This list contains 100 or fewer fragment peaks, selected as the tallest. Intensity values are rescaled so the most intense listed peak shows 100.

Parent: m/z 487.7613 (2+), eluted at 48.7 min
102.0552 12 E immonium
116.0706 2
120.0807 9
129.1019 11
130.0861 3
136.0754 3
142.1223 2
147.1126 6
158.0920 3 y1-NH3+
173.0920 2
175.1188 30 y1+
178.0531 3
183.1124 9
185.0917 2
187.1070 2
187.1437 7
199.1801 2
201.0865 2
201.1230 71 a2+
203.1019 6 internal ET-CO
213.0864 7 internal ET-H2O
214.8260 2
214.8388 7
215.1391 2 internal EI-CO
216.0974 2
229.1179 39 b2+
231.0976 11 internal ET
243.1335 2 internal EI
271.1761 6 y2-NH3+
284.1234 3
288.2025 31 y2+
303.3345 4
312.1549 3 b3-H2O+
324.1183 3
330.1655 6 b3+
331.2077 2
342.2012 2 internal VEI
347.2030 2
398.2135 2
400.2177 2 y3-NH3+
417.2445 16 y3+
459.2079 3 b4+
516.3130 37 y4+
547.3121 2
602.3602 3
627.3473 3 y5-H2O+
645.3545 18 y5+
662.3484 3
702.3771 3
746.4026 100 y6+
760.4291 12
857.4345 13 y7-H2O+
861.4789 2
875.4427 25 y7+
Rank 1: VETEVEIR, almost certain, 99%
Modified residues: none | Precursor error: +0.0 ppm | Bond coverage: 7 of 7 | From protein: Tetraspanin (Tspan11, A0A2B4SAC1) | Residues the ladder does not order: none

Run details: The sample was sourced from Stylophora pistillata. Experimental condition: material: skeleton (cleaned skeletal powder); treatment: BS3 cross-linking; extract: EDTA-soluble skeletal organic matrix. Proteins were subjected to digestion with trypsin. What were the spectra measured on? Q Exactive HF.